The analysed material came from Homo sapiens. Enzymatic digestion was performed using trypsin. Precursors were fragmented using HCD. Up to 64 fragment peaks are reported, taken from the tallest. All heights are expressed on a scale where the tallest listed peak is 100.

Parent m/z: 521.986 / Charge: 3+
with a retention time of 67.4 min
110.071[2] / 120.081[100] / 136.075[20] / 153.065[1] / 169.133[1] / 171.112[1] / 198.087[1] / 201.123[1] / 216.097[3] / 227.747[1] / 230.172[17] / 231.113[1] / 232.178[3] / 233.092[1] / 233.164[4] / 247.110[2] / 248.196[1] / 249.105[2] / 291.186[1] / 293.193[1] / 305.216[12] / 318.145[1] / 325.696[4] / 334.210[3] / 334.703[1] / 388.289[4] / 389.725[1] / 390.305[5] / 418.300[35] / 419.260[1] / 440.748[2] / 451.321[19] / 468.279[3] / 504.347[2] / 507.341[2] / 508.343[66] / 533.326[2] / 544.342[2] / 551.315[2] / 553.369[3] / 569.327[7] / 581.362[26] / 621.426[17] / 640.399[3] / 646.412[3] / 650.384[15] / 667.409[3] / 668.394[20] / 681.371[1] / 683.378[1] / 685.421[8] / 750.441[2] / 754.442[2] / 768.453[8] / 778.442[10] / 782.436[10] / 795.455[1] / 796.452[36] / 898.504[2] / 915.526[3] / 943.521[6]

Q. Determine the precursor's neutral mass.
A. Neutral mass: 1562.936 Da; formula: (m/z − 1.00728) × 3.

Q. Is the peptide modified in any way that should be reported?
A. Reportable modification: yes; a TMTpro tag on the N-terminus and a TMTpro tag on K8.

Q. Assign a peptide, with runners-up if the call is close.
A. (+304.21)-LYSQFLGK(+304.21)
Estimated confidence: confident, 99%
Could also be: none

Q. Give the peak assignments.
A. imm F at 120.081 | imm Y at 136.075 | int(LG) at 171.112 | int(SQ-H2O) at 198.087 | int(SQ) at 216.097 | cleaved tag at 305.216 | a1 at 390.305 | b1 at 418.300 | y1 at 451.321 | y2 at 508.343 | a2 at 553.369 | b2 at 581.362 | y3 at 621.426 | a3 at 640.399 | b3-H2O at 650.384 | b3 at 668.394 | a4 at 768.453 | b4-H2O at 778.442 | b4 at 796.452 | a5 at 915.526 | b5 at 943.521

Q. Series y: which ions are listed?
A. y1, y2 and y3.

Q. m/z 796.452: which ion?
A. m/z 796.452 is b4: the first 4 residues (LYSQ), charge 1+.

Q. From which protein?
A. Glutathione S-transferase Mu 2 (GSTM2, P28161), residues 137 to 144.